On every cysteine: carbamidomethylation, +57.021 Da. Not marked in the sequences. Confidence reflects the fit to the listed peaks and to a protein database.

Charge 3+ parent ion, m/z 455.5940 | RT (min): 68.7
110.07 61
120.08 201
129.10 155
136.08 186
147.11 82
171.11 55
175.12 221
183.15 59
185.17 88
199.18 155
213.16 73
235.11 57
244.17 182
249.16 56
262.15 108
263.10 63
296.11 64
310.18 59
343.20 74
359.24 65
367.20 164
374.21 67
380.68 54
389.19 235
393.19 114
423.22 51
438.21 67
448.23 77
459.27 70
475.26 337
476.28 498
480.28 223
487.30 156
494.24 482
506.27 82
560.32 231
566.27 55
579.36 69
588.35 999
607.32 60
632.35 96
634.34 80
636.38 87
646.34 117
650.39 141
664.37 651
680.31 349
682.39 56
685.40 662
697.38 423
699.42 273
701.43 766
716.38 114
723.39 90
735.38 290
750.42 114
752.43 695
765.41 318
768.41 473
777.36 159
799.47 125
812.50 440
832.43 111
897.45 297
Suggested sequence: LIGALEAHTNGLR
Conf.: almost certain, 99%
Modifications: none
Molecular formula: C59H101N19O18
Source protein: FACT complex subunit (BN1205_052330, A0A125YHC5)
Species: Toxoplasma gondii
Precursor neutral mass: 1363.760 Da
Stretches of unproven order: L1-L5, N10-L12
Interpreted peaks:
175.12,y1+
459.27,y4+
560.32,y5+
697.38,y6+
768.41,y7+
897.45,y8+
579.36,b6-H2O+
650.39,b7-H2O+
199.18,a2+
110.07,Imm-H
Apparently also in the isolation window: KDHQGNPPLPAGLTMSR/4 at m/z 455.49, with y2+ 262.15, y3+ 393.19, y4+ 494.24, b5+ 566.27, y5+ 607.32, b6+ 680.31, y7+ 735.38, b7+ 777.36, y8+ 832.43

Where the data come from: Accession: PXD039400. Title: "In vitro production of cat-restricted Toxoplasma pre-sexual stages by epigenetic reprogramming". The study covers Homo sapiens and Toxoplasma gondii RH. Protease for the digest: trypsin. The instrument used was Q Exactive HF.